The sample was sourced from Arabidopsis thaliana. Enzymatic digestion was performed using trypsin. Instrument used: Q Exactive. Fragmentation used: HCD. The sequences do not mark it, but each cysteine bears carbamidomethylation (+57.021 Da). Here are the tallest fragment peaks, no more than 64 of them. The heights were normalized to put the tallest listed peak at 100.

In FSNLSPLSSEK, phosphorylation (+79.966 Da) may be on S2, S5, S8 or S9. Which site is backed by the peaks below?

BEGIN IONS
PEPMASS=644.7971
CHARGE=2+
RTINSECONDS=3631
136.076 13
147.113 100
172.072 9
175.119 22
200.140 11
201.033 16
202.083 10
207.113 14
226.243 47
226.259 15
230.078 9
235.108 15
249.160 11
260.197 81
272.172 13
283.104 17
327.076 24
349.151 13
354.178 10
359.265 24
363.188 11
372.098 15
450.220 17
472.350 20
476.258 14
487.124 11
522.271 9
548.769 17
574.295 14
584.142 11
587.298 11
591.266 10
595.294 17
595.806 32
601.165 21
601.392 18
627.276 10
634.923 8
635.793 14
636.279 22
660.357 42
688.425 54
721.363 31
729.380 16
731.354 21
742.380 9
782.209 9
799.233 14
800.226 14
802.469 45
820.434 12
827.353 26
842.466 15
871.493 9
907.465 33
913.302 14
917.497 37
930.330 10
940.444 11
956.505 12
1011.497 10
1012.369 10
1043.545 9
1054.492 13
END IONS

S5 carries the modification: FSNLS[+79.9663]PLSSEK. Supporting ion data: b2 at 235.108, y7 at 827.353 and y9 at 1054.492. Fit: S5, not S2. Ion evidence (y4 at 450.220 and y6 at 660.357) fits S5, not S8. The modification must be on S5, not on S9, to fit y3 at 363.188, y4 at 450.220 and y6 at 660.357.

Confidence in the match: very strong, 99%
Ion assignments: 147.113 (y1) | 207.113 (a2) | 235.108 (b2) | 349.151 (b3) | 363.188 (y3) | 450.220 (y4) | 522.271 (y10-H3PO4++) | 595.806 (precursor-H3PO4++) | 635.793 (precursor-H2O++) | 636.279 (precursor-NH3++) | 660.357 (y6) | 729.380 (y7-H3PO4) | 827.353 (y7) | 842.466 (y8-H3PO4) | 940.444 (y8) | 956.505 (y9-H3PO4) | 1043.545 (y10-H3PO4) | 1054.492 (y9)